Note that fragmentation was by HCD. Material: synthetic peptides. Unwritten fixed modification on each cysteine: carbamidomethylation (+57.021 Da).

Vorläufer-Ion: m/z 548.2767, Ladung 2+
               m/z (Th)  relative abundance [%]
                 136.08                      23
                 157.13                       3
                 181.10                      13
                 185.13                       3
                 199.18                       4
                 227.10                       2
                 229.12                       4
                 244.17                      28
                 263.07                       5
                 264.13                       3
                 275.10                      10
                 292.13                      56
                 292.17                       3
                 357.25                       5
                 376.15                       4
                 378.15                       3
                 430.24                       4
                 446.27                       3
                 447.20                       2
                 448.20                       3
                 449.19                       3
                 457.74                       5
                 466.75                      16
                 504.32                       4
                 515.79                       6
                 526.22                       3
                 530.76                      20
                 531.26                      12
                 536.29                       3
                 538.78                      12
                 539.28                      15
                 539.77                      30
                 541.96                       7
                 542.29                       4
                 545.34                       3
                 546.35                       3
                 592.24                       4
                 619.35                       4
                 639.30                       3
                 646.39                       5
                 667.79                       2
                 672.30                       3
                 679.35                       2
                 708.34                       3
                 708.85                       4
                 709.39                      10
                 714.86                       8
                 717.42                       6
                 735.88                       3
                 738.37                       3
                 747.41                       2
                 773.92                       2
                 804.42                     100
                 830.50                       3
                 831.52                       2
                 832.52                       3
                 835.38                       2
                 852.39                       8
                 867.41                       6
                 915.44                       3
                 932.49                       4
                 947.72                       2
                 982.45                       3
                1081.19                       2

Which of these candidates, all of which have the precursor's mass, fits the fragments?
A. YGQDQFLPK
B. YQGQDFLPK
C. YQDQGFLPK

B: YQGQDFLPK.

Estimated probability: 99%
Annotation: 136.08 (immonium Y); 244.17 (y2); 264.13 (a2); 275.10 (b2-17); 292.13 (b2); 357.25 (y3); 457.74 (y8-18^2); 466.75 (y8^2); 504.32 (y4); 539.28 (precursor-18^2); 539.77 (precursor-17^2); 592.24 (b5); 619.35 (y5); 747.41 (y6); 804.42 (y7); 835.38 (b7-17); 852.39 (b7); 915.44 (y8-17); 932.49 (y8)